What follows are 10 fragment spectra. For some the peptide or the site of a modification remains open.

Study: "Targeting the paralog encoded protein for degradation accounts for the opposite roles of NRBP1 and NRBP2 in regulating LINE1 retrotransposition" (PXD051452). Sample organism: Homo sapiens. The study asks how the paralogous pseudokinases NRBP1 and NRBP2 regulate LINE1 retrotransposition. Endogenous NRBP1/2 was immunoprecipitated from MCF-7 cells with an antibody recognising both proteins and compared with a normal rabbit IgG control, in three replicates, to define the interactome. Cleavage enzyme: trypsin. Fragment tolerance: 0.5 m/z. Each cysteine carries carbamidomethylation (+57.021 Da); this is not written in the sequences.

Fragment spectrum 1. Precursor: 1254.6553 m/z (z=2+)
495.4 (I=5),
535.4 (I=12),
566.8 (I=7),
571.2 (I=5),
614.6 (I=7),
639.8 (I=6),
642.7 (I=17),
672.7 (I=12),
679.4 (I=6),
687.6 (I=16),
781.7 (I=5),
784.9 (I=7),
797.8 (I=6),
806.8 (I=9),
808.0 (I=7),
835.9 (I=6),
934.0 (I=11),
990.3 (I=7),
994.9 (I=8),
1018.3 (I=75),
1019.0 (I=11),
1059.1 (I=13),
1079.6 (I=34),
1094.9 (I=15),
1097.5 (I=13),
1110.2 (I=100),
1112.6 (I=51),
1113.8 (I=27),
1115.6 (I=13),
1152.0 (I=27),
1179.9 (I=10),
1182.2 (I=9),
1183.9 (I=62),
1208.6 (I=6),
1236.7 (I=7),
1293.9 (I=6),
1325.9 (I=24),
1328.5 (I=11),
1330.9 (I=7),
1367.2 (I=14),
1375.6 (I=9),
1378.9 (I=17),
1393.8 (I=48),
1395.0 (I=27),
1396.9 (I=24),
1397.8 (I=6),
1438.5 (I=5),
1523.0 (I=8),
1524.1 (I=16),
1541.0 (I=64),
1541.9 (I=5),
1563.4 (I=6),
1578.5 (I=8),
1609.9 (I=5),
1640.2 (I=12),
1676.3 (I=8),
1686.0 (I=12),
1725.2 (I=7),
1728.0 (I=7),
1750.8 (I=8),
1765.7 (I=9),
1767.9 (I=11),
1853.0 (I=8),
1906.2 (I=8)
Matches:
- STTPSPGIQVFPIAPSFADTFLSK: 90%
Monoisotopic mass: 2507.2948 Da
Peaks accounted for:
571.2 → b6+
781.7 → y7+
1018.3 → y19++
1110.2 → y21++
1112.6 → y10+
1113.8 → y10+ iso1
1115.6 → b11+
1152.0 → y22-H2O++
1183.9 → y11+
1325.9 → b13+
1378.9 → b14-H2O+
1393.8 → y13+
1395.0 → y13+ iso1
1396.9 → b14+
1397.8 → b14+ iso1
1523.0 → y14-H2O+
1541.0 → y14+
1541.9 → y14+ iso1
1640.2 → y15+
1728.0 → b17+
1767.9 → y16+

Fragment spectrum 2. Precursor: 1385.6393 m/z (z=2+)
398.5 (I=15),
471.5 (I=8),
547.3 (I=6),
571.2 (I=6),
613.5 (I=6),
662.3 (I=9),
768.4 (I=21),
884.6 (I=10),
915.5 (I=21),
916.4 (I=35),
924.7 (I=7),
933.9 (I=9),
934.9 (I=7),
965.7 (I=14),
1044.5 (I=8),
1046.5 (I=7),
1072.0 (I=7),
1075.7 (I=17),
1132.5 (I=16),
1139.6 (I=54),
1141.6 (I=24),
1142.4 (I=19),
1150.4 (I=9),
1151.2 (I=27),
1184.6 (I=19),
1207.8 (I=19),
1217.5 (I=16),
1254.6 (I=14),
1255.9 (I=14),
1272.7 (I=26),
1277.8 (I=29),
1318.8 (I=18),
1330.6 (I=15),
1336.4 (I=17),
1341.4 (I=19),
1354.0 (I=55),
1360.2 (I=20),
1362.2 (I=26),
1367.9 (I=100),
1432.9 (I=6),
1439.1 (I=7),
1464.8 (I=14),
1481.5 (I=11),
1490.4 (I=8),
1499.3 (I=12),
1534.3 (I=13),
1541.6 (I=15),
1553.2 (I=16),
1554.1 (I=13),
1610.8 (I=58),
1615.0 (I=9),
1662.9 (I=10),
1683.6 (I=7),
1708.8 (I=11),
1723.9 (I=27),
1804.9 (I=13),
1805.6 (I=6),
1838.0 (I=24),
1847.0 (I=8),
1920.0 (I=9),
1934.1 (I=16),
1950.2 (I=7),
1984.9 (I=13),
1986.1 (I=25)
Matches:
- LLEDGE(me)DFNLGDALDSSNSM(ox)QTIQK: 60%
- LLEDGED(me)FNLGDALDSSNSM(ox)QTIQK: 15%
- LLE(me)DGEDFNLGDALDSSNSM(ox)QTIQK: 5%
Species: Homo sapiens
Peaks accounted for (first sequence):
471.5 → b4+ or y4-H2O+
768.4 → b7-H2O+
915.5 → b8-H2O+
965.7 → y8+
1139.6 → y10+
1217.5 → b11+
1254.6 → y11+
1272.7 → y23++
1367.9 → y12+
1610.8 → y15+
1723.9 → y16+
1838.0 → y17+
1920.0 → b18+
1984.9 → y18+

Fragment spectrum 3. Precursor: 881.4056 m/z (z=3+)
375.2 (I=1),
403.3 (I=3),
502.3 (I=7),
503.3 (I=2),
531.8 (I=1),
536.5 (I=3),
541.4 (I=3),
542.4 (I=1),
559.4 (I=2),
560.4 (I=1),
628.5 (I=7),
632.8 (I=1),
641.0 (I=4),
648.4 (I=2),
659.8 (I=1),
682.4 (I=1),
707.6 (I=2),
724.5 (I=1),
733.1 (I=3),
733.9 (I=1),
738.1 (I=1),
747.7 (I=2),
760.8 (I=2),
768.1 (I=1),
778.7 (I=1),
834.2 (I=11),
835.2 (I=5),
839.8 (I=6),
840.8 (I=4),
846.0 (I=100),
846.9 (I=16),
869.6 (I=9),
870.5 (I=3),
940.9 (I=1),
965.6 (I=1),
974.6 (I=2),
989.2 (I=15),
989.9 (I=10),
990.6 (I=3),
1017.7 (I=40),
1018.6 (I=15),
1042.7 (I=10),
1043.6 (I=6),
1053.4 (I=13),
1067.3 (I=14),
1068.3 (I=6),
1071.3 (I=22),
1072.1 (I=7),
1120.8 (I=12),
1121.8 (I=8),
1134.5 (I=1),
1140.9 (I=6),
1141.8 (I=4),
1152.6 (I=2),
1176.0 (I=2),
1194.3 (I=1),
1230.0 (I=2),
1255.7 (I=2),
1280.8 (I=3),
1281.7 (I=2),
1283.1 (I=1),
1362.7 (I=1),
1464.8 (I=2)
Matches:
- SPAFVGPGRPGEQPSP(ox)CQEGSQGGSR: 45%
Peaks accounted for:
403.3 → b4+
502.3 → b5+
503.3 → b5+ iso1
541.4 → b6-H2O+
542.4 → b6-H2O+ iso1
641.0 → b13++
733.1 → b15++
869.6 → b17++ or b9+
989.2 → b19-H2O++
1017.7 → b20-H2O++
1042.7 → y20++
1071.3 → y21++
1120.8 → y22++
1230.0 → y24++
1280.8 → b13+
1281.7 → b13+ iso1

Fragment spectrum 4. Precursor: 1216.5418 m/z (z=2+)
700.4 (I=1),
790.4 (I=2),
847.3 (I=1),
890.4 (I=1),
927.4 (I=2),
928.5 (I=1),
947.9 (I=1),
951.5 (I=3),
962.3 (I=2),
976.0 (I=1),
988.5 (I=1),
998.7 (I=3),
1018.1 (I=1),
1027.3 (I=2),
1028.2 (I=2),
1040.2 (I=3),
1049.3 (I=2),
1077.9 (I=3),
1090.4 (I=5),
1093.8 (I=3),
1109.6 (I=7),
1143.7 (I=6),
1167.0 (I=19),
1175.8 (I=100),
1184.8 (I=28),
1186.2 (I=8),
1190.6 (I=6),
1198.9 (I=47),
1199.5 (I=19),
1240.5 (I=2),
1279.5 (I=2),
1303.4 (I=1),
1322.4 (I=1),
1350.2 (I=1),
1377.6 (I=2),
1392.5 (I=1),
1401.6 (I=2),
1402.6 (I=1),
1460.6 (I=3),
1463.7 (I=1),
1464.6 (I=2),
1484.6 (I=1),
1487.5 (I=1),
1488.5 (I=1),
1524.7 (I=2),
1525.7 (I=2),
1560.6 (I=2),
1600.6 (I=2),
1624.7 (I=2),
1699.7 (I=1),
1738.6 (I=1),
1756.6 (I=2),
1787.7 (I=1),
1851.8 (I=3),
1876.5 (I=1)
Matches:
- (ac)-GDVFTCSVM(ox)HEALHNHYTQK: 35%
Peaks accounted for:
790.4 → y6+
927.4 → y7+
928.5 → y7+ iso1
1040.2 → y8+
1109.6 → y18++
1167.0 → y19++
1377.6 → y11+
1524.7 → y12+
1525.7 → y12+ iso1
1624.7 → b14-H2O+
1756.6 → b15+

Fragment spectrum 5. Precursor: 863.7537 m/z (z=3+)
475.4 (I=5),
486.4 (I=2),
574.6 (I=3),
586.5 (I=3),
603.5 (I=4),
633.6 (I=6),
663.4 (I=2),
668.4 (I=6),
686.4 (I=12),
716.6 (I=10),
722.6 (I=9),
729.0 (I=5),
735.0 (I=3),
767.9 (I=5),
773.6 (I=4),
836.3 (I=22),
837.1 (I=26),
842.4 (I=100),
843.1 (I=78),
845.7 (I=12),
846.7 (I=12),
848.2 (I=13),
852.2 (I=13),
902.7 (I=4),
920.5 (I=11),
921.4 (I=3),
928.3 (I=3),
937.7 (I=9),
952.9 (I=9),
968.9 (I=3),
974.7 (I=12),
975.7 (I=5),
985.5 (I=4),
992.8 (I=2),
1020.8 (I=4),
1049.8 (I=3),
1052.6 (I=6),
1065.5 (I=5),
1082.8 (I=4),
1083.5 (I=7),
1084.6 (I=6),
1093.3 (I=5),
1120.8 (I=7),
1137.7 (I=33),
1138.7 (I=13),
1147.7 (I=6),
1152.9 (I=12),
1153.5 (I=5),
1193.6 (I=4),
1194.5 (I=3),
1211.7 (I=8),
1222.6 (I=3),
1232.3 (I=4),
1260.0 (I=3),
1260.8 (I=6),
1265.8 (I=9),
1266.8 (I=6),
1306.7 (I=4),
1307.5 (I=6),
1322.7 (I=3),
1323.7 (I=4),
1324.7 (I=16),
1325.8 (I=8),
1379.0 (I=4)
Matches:
- (ac)-SRAEAESM(ox)YQIKYEELQSLAGK: 85%
Monoisotopic mass: 2588.2428 Da
Species: Homo sapiens
Peaks accounted for:
475.4 → y5+
486.4 → b4+
603.5 → y6+
633.6 → y11++
686.4 → b6+
716.6 → y7+
773.6 → b7+
845.7 → y8+
920.5 → b8+
921.4 → b8+ iso1
937.7 → b15++
952.9 → y16++
974.7 → y9+
975.7 → y9+ iso1
1052.6 → y18++
1083.5 → b9+
1084.6 → b9+ iso1
1137.7 → y10+
1138.7 → y10+ iso1
1152.9 → y20++
1211.7 → b10+
1265.8 → y11+
1266.8 → y11+ iso1
1306.7 → b11-H2O+
1324.7 → b11+
1325.8 → b11+ iso1
1379.0 → y12+

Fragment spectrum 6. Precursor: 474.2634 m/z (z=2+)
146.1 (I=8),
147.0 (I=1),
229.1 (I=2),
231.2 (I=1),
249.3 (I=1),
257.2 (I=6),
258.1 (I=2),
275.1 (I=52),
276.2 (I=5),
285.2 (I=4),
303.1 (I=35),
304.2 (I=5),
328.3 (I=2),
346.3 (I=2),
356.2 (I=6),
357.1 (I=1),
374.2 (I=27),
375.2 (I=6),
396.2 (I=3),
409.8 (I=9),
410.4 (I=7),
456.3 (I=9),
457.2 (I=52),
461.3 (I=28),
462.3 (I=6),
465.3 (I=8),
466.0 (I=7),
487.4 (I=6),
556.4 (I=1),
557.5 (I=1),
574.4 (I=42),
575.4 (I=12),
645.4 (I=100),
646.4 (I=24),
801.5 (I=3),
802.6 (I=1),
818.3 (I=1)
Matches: no confident match

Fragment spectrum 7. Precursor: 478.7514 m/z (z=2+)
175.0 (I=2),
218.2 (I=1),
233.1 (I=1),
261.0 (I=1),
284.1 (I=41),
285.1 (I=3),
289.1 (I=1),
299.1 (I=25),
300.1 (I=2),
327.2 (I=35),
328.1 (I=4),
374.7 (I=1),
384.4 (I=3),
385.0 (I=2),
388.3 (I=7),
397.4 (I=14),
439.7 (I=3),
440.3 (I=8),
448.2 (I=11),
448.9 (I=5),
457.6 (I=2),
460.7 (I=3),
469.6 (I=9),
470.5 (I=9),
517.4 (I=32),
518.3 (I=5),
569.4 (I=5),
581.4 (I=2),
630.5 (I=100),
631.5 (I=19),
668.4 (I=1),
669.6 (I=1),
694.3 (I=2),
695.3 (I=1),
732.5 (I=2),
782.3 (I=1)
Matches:
- (+26)-YHIEVNR: 85%
Monoisotopic mass: 955.4876 Da
Species: Homo sapiens
Peaks accounted for:
299.1 → a2+
327.2 → b2+
384.4 → y6++
388.3 → y3+
440.3 → b3+
469.6 → p-H2O++
517.4 → y4+
518.3 → y4+ iso1
569.4 → b4+
630.5 → y5+
631.5 → y5+ iso1

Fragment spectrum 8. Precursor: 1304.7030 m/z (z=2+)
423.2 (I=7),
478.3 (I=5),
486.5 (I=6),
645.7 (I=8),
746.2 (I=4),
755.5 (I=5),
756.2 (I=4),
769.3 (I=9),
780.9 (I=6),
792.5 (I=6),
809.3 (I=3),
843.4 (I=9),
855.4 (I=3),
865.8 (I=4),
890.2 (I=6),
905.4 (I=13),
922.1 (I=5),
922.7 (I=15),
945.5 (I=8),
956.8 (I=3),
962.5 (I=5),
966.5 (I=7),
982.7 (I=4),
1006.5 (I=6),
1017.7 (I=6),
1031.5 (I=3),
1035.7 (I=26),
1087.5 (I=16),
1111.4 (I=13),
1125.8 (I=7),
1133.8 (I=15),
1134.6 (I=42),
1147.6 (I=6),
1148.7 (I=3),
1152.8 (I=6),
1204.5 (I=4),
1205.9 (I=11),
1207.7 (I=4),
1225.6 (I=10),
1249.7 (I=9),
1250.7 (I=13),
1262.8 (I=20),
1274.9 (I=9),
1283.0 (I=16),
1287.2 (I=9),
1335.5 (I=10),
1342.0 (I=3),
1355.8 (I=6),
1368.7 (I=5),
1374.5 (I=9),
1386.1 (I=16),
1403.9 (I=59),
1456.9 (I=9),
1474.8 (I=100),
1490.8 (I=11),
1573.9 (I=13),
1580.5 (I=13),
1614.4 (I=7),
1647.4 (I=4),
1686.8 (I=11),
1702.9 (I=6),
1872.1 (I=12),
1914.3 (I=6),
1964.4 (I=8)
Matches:
- (+26)-INNVIDNLIVAPGTFEVQIEEVR: 30%
Peaks accounted for:
755.5 → y6-H2O+
792.5 → b7-NH3+
809.3 → b7+
855.4 → y7-NH3+
905.4 → b8-NH3+
922.7 → b8+
1017.7 → b9-H2O+
1035.7 → b9+
1134.6 → b10+
1205.9 → b11+
1249.7 → y10+
1274.9 → a12+
1342.0 → b13-H2O+
1403.9 → y12+
1456.9 → y13-H2O+
1474.8 → y13+
1573.9 → y14+
1686.8 → y15+

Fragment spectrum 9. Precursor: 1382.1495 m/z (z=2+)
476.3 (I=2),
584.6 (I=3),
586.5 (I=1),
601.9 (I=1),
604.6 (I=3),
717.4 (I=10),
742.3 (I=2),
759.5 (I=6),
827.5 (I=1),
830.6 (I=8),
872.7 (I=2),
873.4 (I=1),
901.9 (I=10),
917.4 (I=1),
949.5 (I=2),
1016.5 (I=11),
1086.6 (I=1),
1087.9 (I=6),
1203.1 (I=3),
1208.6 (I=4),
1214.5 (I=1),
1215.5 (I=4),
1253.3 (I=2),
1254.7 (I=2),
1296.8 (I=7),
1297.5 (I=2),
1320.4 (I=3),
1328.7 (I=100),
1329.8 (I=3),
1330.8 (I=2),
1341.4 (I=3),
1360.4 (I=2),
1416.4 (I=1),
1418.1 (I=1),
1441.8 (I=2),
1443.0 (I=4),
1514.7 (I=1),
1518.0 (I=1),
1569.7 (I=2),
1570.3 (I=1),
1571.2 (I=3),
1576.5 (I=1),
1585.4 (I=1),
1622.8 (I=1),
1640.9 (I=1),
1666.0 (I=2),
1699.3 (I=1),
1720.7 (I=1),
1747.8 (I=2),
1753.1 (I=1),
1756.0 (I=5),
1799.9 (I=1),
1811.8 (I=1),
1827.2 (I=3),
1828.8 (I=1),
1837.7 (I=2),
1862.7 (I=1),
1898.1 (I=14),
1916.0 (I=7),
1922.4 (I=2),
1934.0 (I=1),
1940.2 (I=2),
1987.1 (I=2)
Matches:
- LQM(diox)EAGLCEEQLNQADALLQSDVR: 80%
Peaks accounted for:
476.3 → y4+
604.6 → y5+
717.4 → y6+
830.6 → y7+
901.9 → y8+
1016.5 → y9+
1087.9 → y10+
1443.0 → y13+
1571.2 → y14+
1916.0 → b17-H2O+

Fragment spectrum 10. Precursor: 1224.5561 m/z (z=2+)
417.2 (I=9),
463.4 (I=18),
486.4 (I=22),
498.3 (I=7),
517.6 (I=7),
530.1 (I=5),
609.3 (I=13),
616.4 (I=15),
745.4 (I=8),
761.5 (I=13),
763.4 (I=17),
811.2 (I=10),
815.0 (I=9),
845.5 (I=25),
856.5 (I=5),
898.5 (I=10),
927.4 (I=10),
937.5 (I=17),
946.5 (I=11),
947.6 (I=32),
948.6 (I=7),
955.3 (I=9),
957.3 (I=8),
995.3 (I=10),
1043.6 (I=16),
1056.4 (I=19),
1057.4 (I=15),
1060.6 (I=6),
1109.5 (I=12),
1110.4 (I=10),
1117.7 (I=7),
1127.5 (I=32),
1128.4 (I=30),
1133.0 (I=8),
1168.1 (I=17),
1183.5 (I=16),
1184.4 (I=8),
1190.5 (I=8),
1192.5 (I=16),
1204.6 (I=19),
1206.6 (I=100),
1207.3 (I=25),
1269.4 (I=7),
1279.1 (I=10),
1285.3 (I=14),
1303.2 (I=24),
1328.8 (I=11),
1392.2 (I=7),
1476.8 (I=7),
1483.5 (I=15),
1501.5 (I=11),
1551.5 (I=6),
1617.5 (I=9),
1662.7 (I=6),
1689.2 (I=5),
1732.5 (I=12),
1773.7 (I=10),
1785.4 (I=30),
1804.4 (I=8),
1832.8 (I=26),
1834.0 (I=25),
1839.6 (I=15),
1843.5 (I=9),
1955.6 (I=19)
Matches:
- VSCLGVTDDGM(ox)AVATGSW(ox)DSFLK: 40%
Peaks accounted for:
609.3 → y5+
616.4 → b6+
811.2 → y6+
898.5 → y7+
937.5 → y8-H2O+
947.6 → b9+
948.6 → b9+ iso1
955.3 → y8+
1056.4 → y9+
1057.4 → y9+ iso1
1109.5 → y10-H2O+
1110.4 → y10-H2O+ iso1
1127.5 → y10+
1204.6 → b12-H2O+
1501.5 → y14+
1832.8 → y17+
1834.0 → y17+ iso1
1839.6 → b18+